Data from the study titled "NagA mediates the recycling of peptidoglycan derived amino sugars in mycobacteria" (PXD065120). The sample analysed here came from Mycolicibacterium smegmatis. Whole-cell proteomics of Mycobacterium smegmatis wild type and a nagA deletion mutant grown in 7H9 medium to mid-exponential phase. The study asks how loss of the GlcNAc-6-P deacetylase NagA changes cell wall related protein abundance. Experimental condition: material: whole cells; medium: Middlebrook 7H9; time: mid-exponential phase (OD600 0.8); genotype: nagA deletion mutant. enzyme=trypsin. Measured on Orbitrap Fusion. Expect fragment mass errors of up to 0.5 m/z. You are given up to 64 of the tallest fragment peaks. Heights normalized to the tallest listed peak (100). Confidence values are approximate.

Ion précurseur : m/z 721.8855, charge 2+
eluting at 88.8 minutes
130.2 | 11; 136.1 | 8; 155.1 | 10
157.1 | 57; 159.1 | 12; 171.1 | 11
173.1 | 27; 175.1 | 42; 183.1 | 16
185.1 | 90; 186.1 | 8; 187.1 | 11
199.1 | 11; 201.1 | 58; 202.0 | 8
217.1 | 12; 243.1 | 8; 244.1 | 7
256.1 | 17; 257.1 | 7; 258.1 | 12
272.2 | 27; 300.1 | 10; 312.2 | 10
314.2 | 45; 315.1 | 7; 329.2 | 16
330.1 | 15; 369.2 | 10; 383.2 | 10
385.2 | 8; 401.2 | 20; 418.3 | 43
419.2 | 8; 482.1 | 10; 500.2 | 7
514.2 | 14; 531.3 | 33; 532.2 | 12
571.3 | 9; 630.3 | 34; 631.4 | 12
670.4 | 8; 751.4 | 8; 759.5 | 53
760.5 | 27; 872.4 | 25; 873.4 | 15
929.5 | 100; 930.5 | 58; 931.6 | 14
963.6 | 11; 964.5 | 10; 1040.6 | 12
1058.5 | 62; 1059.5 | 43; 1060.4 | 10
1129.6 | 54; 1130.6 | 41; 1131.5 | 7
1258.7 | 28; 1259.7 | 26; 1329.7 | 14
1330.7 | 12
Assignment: IAEAEGLEVLGWR (99%)
Modified residues: none
Chemical formula: C65H103N17O20
Calculated mass: 1441.7565 Da
Precursor error: -0.1 ppm
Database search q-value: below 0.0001
Marked peaks:
157.1: a2 or y1-18
159.1: immonium W
175.1: y1
185.1: b2
314.2: b3
385.2: b4
401.2: y3-17
418.3: y3
419.2: y3 M+1
514.2: b5
531.3: y4
532.2: y4 M+1
571.3: b6
630.3: y5
631.4: y5 M+1
759.5: y6
760.5: y6 M+1
872.4: y7
873.4: y7 M+1
929.5: y8
930.5: y8 M+1
1040.6: y9-18
1058.5: y9
1059.5: y9 M+1
1129.6: y10
1130.6: y10 M+1
1258.7: y11
1259.7: y11 M+1
1329.7: y12
1330.7: y12 M+1